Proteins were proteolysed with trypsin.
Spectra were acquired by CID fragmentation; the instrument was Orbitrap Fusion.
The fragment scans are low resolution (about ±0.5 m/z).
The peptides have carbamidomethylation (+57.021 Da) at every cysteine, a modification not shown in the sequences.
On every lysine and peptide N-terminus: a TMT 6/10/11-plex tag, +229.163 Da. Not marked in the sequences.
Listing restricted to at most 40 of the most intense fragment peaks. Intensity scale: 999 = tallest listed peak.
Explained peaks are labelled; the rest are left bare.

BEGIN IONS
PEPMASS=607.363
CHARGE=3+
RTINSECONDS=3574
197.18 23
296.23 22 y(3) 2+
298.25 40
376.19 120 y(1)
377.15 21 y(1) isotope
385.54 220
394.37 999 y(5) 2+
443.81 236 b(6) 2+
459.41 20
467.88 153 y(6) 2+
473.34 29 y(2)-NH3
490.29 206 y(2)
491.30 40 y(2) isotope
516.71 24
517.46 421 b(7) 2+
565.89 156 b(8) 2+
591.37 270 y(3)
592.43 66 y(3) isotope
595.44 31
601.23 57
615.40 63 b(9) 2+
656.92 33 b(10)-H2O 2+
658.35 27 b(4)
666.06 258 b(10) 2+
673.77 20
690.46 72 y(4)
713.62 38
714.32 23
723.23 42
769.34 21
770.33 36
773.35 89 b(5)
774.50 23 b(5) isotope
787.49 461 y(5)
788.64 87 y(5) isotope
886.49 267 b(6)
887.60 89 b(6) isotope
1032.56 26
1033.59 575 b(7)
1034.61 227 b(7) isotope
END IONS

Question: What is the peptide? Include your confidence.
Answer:
1) PFAIDIFPVTNK [firm]

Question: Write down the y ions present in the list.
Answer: y1, y2, y3, y4, y5 and y6.

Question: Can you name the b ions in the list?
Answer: b4, b5, b6, b7, b8, b9 and b10.

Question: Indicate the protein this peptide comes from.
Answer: Inactive C-alpha-formylglycine-generating enzyme 2 (SUMF2, Q8NBJ7), residues 61 to 72.